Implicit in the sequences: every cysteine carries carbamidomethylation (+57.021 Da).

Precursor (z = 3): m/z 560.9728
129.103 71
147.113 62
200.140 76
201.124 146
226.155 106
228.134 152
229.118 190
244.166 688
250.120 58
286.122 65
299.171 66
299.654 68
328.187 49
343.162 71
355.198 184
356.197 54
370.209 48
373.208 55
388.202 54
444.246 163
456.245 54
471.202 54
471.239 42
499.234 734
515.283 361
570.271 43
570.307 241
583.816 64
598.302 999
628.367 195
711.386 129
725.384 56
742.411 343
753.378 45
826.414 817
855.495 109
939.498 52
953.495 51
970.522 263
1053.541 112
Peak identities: nothing assigned
Leading candidate: no confident match

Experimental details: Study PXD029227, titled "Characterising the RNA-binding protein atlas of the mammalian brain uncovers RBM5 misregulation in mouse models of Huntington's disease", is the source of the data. The sample was prepared from Mus musculus. Sample conditions: material: brain hemisphere dissociated cells; genotype: wild type (R6/2 littermate); treatment: UV cross-linked (254 nm); extract: oligo(dT) pull-down of RNA-bound peptides; method: Q Exactive HF, C18 nanoLC, DDA. The protease here was trypsin. How were the ions fragmented? By HCD.